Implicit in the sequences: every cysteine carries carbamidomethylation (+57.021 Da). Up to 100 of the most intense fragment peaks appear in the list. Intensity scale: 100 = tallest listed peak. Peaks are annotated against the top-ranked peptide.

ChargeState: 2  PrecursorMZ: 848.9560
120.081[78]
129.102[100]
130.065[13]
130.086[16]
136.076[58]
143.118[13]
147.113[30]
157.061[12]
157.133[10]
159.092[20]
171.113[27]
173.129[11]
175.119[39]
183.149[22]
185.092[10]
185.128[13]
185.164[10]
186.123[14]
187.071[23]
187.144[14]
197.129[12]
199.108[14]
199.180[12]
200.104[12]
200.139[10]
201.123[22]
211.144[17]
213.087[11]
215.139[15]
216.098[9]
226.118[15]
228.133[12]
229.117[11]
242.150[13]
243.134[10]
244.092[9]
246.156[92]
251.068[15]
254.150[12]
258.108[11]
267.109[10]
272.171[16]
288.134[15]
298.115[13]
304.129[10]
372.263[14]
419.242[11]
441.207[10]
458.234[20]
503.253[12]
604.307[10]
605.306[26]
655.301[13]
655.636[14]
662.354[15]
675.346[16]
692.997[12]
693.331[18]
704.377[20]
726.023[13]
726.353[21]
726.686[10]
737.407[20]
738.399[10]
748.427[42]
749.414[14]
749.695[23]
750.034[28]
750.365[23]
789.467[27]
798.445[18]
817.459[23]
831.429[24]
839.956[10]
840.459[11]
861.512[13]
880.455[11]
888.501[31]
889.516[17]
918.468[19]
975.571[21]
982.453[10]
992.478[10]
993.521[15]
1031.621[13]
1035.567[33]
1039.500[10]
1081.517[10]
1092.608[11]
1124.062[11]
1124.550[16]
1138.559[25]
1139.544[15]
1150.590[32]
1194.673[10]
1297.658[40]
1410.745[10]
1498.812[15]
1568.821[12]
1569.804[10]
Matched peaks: 120.081: imm F, 175.119: y1, 186.123: b2, 246.156: y2, 441.207: y4-NH3, 458.234: y4, 605.306: y5, 662.354: b6, 704.377: y6, 817.459: y7, 839.956: precursor-H2O++, 840.459: precursor-H2O++ iso1, 880.455: b8, 888.501: y8, 1035.567: y9, 1092.608: b10, 1150.590: y10, 1297.658: y11, 1410.745: y12, 1568.821: y14
Candidates:
#1 KGTIFDFAIVFPDAR (confidence 99%)
Modified residues: none
Molecular formula: C81H121N19O21
Intensity explained: 29%
From protein: 18 kDa Sin3-associated polypeptide (pdam_00013330, A0A3M6UPB1)
Location: 104-118
Neutral mass: 1695.897 Da
Order not fixed by the main ion series: P12-D13

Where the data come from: Source species: Pocillopora acuta. The study asks which coral proteins change at the onset of metamorphosis, from swimming planula to the metamorphosis-committed settler (stage 4). Pools of larvae from distinct brooding Pocillopora acuta parent colonies were sampled at both stages to consider maternal carry-over effects. Experimental condition: material: whole larvae (pool of 10); time: stage 4 settler. Protease for the digest: trypsin. The peptide ions were fragmented by HCD; the mass spectrometer was Q Exactive HF.